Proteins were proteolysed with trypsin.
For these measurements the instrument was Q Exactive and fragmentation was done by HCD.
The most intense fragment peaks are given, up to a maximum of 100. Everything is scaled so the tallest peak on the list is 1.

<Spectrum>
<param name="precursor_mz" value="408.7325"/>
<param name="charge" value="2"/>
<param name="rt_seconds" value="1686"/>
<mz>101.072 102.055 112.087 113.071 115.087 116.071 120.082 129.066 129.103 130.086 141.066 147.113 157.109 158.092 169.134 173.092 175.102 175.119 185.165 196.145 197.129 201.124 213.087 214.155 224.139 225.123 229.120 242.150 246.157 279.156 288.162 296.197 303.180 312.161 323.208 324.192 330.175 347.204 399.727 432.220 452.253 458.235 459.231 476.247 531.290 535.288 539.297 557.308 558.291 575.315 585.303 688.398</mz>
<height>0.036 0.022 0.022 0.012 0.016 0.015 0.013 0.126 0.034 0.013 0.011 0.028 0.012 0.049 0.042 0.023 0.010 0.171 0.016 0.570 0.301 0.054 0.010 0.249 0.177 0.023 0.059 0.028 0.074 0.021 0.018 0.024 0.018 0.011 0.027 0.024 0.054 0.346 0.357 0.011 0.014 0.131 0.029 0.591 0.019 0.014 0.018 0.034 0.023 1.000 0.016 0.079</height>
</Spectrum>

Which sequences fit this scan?
- QIVETAR, 99%

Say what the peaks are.
101.07: a1, 102.06: immonium E, 112.09: immonium R-NH3, 157.11: y1-H2O, 158.09: y1-NH3, 173.09: int. TA, 175.12: y1, 201.12: int. VE-CO, 214.16: a2, 224.14: b2-H2O, 225.12: b2-NH3, 229.12: int. VE, 242.15: b2, 246.16: y2, 279.16: y5-H2O^2, 288.16: y5^2, 323.21: b3-H2O, 324.19: b3-NH3, 330.18: y3-NH3, 347.20: y3, 399.73: prec-H2O^2, 452.25: b4-H2O, 458.24: y4-H2O, 476.25: y4, 557.31: y5-H2O, 558.29: y5-NH3, 575.32: y5, 688.40: y6

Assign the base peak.
The m/z 575.315 peak is y5, meaning the last 5 residues (VETAR), charge 1+.

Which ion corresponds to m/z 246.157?
The peak at m/z 246.157 comes from y2, that is, the last 2 residues (AR), charge 1+.

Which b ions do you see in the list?
b2.

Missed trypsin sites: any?
Missed sites: 0.